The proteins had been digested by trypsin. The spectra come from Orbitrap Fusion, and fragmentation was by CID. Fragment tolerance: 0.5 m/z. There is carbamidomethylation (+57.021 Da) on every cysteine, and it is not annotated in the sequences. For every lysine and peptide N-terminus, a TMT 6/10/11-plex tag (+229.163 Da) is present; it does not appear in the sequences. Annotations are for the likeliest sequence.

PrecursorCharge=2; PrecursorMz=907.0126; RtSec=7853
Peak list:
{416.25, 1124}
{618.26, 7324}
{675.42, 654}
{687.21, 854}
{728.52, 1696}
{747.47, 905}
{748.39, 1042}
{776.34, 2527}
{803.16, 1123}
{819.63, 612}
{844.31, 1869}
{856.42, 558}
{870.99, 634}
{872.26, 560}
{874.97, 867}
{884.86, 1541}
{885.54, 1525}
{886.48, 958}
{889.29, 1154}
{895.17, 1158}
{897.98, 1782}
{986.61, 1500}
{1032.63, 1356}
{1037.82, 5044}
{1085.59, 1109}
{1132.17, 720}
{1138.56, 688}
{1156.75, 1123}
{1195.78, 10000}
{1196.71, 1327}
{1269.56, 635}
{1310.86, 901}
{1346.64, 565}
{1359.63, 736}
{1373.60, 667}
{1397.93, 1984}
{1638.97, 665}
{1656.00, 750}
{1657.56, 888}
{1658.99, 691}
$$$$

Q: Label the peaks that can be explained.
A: y11 at 1195.78, b3 at 618.26, y9 at 1037.82, b5 at 776.34, y13 or b11 at 1397.93, p-H2O++ at 897.98, y6 at 728.52, b7 at 986.61, y11 13C at 1196.71, y3 or b1 at 416.25, b9 at 1156.75, b8 at 1085.59, a5 at 748.39, y12 at 1310.86, b13 at 1638.97, b4 at 675.42, b10 at 1269.56, b6-NH3 at 856.42

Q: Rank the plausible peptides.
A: WSDGTPLVALQQIR
Estimated confidence: 0.99

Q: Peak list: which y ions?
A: y6, y9, y11 and y12.

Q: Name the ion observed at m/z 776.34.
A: The ion observed at m/z 776.34 is b5. It represents the first 5 residues (WSDGT), charge 1+.

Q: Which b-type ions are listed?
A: b3, b4, b5, b7, b8, b9, b10 and b13.